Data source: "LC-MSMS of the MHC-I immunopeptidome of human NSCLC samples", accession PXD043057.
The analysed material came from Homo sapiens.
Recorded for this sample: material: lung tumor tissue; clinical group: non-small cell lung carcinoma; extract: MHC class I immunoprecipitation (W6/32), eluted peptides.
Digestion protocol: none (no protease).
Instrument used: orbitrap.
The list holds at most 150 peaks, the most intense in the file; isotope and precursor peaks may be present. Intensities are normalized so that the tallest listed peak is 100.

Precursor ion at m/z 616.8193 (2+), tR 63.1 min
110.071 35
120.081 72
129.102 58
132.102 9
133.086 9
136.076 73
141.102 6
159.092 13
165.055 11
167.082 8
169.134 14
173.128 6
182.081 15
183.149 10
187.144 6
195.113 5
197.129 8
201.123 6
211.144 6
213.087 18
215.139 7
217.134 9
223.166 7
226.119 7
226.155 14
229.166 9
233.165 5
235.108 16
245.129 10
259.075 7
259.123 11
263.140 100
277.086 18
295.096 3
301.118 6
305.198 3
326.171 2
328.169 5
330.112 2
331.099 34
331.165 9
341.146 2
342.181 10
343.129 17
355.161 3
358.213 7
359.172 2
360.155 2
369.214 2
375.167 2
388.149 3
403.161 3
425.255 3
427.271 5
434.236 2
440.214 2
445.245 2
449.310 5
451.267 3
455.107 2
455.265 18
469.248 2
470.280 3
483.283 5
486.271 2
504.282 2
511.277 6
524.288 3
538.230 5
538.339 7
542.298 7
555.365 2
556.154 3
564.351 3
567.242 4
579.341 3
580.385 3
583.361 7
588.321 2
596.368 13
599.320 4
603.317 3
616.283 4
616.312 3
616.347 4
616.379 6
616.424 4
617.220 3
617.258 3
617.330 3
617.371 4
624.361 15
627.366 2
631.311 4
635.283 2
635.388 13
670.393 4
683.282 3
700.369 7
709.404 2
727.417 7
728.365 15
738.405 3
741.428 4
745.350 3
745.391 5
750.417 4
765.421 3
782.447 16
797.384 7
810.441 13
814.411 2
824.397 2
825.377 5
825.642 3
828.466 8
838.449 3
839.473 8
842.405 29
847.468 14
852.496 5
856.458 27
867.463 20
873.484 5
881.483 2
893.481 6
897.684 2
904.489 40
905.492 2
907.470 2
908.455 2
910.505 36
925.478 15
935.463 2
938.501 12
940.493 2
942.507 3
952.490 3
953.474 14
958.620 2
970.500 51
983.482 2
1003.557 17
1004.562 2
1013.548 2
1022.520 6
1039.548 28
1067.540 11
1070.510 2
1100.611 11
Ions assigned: 120.081 (imm(F)), 226.155 (b2+), 245.129 (y2-H2O+), 263.140 (y2+), 305.198 (b3-H2O+), 341.146 (internal-ENP), 342.181 (internal-PPF), 358.213 (internal-PFL), 359.172 (y3-H2O+), 360.155 (y3-NH3+), 388.149 (internal-SGEN), 445.245 (internal-PFLS), 455.265 (internal-PPFL), 470.280 (b4+), 542.298 (internal-PPFLS), 555.365 (a5+), 583.361 (b5+), 599.320 (internal-PPFLSG), 631.311 (internal-PFLSGE), 670.393 (b6+), 709.404 (b7-H2O+), 727.417 (b7+), 745.350 (y7-H2O+), 828.466 (a8+), 838.449 (b8-H2O+), 856.458 (b8+), 942.507 (a9+), 952.490 (b9-H2O+), 953.474 (b9-NH3+), 970.500 (b9+)
Rank 1: KPPFLSGENPF
Probability: 99%
PTMs: none
Molecular formula: C59H85N13O16
Error: +0.3 ppm
Matched intensity: 28%
Cleavages seen: 7 of 10
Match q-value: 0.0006
Protein match: BAR/IMD domain-containing adapter protein 2-like 1 (BAIAP2L1, Q9UHR4)
Position in protein: 482-492
Observed mass: 1231.624 Da
Order taken from the database: K1-P2, P3-F4, P10-F11
Probable second peptide in the scan: MPVGPDAILRY, charge 2, m/z 616.33; its peaks: 182.081 (y1+), 328.169 (b3+), 451.267 (y3+), 564.351 (y4+), 635.388 (y5+), 750.417 (y6+), 847.468 (y7+), 904.489 (y8+), 1003.557 (y9+), 1100.611 (y10+)